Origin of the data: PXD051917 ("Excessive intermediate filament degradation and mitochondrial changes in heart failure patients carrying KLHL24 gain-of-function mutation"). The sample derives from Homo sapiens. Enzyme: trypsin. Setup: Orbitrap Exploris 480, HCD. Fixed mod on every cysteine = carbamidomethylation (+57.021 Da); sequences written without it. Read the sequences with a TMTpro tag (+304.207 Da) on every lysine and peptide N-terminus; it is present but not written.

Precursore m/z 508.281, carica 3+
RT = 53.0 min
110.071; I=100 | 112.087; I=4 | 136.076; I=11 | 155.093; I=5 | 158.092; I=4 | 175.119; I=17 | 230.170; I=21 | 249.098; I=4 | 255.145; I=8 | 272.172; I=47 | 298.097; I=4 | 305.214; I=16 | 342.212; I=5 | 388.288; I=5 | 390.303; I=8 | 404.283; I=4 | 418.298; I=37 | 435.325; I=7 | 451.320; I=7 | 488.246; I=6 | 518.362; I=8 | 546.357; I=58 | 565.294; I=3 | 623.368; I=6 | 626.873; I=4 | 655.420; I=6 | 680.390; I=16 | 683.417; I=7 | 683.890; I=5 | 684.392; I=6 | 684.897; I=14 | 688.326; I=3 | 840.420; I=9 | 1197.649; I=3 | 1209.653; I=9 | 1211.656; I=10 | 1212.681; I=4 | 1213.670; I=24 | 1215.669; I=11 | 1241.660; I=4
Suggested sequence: LQHCGDGK - 0.99
Calculated mass: 1521.8219 Da
Taxon: Homo sapiens
Order not shown by the fragments: D6-G7
What each peak is: 110.07 is immonium H | 298.10 is HC internal | 305.21 is intact tag | 342.21 is b3++ | 390.30 is a1 | 418.30 is b1 | 451.32 is y1 | 518.36 is a2 | 546.36 is b2 | 623.37 is y3 | 655.42 is a3 | 680.39 is y4 | 683.42 is b3 | 840.42 is y5